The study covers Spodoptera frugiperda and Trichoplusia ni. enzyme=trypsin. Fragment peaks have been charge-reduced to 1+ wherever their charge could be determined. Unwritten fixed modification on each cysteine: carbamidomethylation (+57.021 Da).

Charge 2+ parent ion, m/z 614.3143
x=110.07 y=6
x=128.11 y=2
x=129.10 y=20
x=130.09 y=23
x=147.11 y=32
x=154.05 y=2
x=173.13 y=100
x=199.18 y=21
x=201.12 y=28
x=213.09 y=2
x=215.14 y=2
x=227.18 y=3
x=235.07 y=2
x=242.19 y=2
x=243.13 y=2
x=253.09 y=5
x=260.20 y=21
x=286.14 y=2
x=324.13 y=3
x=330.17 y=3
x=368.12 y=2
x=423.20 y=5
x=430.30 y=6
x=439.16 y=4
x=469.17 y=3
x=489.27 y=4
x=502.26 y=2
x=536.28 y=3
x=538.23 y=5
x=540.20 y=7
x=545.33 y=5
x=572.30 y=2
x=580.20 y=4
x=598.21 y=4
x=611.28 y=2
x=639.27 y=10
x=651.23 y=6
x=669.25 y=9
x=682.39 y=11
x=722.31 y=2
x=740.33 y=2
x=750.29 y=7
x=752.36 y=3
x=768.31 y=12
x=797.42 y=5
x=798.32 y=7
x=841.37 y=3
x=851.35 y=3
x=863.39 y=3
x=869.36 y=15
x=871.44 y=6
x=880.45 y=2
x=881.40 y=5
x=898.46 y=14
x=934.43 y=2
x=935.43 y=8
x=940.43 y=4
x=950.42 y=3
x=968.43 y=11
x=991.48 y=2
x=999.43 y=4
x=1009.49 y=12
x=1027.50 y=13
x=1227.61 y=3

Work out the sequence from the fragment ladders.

The precursor appears at m/z 614.3143 with charge 2+; its neutral mass is 1226.614 Da.

Series: y; read from: C-terminus; start: water plus a proton (19.018):
y1 147.11: +128.09 = K
y2 260.20: +113.09 = L/I
y4 430.30: +170.10 = a gap that may be A + V, or G + L/I (this step gives no order)
y5 545.33: +115.03 = D
y6 682.39: +137.06 = H
y7 797.42: +115.03 = D
y8 898.46: +101.04 = T
y9 1027.50: +129.04 = E
Remainder from the last y ion to MH+: 200.12 = a gap that may be L/I + S, or T + V (this step gives no order)

In the b series, reading runs from the N-terminus and begins at a proton (1.007):
b2 201.12: +200.11 = a gap that may be L/I + S, or T + V (this step gives no order)
b3 330.17: +129.05 = E
b ion 869.36: +539.19 = an open gap
b ion 968.43: +99.07 = V
Interval from the last b ion to the full peptide (MH+ less H2O): 241.18 = a gap that may be K + L/I (this step gives no order)

Given the precursor mass, the b ion at 869.36 and the y ion at 430.30 break bonds that are 71.03 apart: A

The steps fix [200.11]ETDHDAVLK, where a mass stands for residues that they leave open. Each L may be isoleucine.

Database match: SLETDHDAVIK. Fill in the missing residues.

- SL: calculated 200.116, observed 200.11
The whole peptide comes to 1226.614 Da, against 1226.614 measured.

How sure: confident, 99%
Peaks accounted for:
- 173.13: a2
- 147.11: y1
- 201.12: b2
- 130.09: y1-NH3
- 260.20: y2
- 129.10: y1-H2O
- 869.36: b8
- 898.46: y8
- 1027.50: y9
- 1009.49: y9-H2O
- 968.43: b9
- 682.39: y6
- 430.30: y4
- 110.07: immonium H
- 423.20: internal HDAV
- 797.42: y7
- 253.09: internal DH
- 545.33: y5
- 439.16: internal DHDA
- 940.43: a9
- 469.17: internal TDHD
- 330.17: b3
- 324.13: internal HDA
- 851.35: b8-H2O
- 841.37: a8
- 950.42: b9-H2O
- 242.19: y2-H2O
- 286.14: internal DAV
- 368.12: internal DHD
- 215.14: internal LE-CO
- 243.13: internal LE
- 880.45: y8-H2O